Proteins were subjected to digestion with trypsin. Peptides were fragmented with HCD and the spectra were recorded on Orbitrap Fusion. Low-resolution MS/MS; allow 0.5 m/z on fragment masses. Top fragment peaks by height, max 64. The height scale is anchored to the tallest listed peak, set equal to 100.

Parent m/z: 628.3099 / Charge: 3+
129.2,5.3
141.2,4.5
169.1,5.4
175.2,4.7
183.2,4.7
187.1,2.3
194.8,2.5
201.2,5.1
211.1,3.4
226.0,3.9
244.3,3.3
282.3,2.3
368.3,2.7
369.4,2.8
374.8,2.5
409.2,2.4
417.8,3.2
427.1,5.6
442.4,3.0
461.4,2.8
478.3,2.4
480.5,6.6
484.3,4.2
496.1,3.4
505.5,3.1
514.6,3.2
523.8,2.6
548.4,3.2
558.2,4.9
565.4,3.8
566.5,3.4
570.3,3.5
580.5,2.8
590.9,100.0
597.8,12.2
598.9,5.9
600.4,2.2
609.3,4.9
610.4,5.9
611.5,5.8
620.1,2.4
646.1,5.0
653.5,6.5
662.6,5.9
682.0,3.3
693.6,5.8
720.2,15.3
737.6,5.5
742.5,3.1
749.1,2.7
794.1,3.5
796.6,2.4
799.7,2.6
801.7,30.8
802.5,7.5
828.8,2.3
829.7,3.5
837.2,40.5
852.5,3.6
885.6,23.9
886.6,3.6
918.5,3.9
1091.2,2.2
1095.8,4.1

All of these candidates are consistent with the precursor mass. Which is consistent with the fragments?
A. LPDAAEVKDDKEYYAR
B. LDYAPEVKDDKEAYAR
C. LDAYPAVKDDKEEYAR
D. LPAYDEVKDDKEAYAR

The peptide is LPAYDEVKDDKEAYAR (D). Ion types: b and y; matched: 7 for A, 14 for B, 6 for C and 19 for D.

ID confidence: firm, 99%
Fragment matches: 590.9 -> y15^3+, 837.2 -> y14^2+, 801.7 -> y13^2+, 885.6 -> y15^2+, 720.2 -> y12^2+, 597.8 -> y10^2+, 662.6 -> y11^2+, 737.6 -> y6, 609.3 -> y5, 175.2 -> y1, 183.2 -> a2, 484.3 -> y8^2+, 1095.8 -> y9, 852.5 -> y7, 211.1 -> b2, 548.4 -> y9^2+, 409.2 -> y3, 282.3 -> b3